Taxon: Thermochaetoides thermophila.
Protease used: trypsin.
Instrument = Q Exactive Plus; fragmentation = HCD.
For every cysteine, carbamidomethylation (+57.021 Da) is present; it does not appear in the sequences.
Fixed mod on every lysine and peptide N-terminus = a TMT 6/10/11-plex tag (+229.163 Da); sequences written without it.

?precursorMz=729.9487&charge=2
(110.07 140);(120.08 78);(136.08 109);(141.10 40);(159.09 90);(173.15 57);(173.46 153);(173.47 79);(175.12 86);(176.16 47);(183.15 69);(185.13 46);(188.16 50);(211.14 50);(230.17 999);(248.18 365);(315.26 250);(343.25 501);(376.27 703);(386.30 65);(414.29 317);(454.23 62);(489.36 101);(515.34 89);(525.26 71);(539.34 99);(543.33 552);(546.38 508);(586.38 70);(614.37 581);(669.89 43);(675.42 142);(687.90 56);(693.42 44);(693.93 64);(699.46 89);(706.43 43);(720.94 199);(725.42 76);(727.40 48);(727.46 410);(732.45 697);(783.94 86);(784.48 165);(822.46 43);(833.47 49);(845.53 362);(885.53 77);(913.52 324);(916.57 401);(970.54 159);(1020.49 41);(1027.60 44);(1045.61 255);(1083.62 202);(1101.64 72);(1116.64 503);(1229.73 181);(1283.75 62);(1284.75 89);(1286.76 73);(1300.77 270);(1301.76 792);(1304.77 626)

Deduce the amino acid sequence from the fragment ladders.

With m/z 729.9487 and charge 2+, the precursor has a neutral mass of 1457.883 Da.

Take water plus a proton (19.018) as the start and read the y series from the C-terminus:
y1 376.27: +357.25 = K(+229.16)
y2 489.36: +113.09 = L/I
y3 546.38: +57.02 = G
y4 675.42: +129.04 = E
y5 732.45: +57.03 = G
y6 845.53: +113.08 = L/I
y7 916.57: +71.04 = A
y8 1045.61: +129.04 = E
y9 1116.64: +71.03 = A
From the last y ion to the intact peptide (MH+): 342.25 = L/I with the terminal +229.16

b ions, from the N-terminus, starting at a proton (1.007):
b1 343.25: +342.24 = L/I with the terminal +229.16
b2 414.29: +71.04 = A
b3 543.33: +129.04 = E
b4 614.37: +71.04 = A
b5 727.46: +113.09 = L/I
b6 784.48: +57.02 = G
b7 913.52: +129.04 = E
b8 970.54: +57.02 = G
b9 1083.62: +113.08 = L/I
From the final b ion to the full peptide (MH+, water subtracted): 357.26 = K(+229.16)

It matches LAEALGEGLK, which is 1457.886 Da by calculation. The masses do not tell L from I, so that choice is not read from the ladders.

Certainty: confident
Assignments: 185.13: int(AL) | 230.17: cleaved tag | 315.26: a1 | 343.25: b1 | 376.27: y1 | 386.30: a2 | 414.29: b2 | 489.36: y2 | 515.34: a3 | 543.33: b3 | 546.38: y3 | 586.38: a4 | 614.37: b4 | 675.42: y4 | 699.46: a5 | 720.94: prec-H2O++ | 727.46: b5 | 732.45: y5 | 784.48: b6 | 845.53: y6 | 885.53: a7 | 913.52: b7 | 916.57: y7 | 970.54: b8 | 1027.60: y8-H2O | 1045.61: y8 | 1083.62: b9 | 1116.64: y9